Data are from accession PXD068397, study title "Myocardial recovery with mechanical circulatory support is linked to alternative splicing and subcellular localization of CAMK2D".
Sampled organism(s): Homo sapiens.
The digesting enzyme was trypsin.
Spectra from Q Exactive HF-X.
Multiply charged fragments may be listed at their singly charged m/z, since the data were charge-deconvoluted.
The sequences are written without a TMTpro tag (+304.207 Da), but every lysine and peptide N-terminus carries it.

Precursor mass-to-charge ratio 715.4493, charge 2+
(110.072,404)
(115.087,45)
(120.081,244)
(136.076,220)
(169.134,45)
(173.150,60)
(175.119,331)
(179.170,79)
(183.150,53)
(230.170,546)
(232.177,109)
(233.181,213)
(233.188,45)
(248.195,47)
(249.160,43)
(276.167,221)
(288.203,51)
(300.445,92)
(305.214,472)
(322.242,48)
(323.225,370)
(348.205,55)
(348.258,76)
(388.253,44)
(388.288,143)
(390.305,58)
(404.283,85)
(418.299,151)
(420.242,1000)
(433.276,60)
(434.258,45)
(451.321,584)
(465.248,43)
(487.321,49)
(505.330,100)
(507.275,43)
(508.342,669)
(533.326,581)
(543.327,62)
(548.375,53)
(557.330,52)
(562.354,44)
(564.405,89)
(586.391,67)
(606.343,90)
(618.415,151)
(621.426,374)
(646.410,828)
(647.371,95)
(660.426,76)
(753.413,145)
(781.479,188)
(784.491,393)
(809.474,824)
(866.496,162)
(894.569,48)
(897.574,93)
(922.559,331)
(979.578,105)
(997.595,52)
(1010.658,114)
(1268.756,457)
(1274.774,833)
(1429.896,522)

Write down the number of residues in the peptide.
Its length is 7 residues.

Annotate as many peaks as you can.
451.321	y1
508.342	y2
621.426	y3
784.491	y4
897.574	y5
1010.658	y6
420.242	b1
533.326	b2
646.410	b3
809.474	b4
922.559	b5
979.578	b6
505.330	a2
618.415	a3
781.479	a4
894.569	a5
1429.896	precursor
136.076	immonium Y
305.214	whole tag

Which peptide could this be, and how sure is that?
{"DLLYIGK": 0.99}

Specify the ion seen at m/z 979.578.
The identity of the m/z 979.578 peak is b6: the first 6 residues (DLLYIG), charge 1+.

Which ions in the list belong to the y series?
y1, y2, y3, y4, y5 and y6.

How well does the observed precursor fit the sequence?
The calculated m/z is 715.4491, so the error is +0.2 ppm.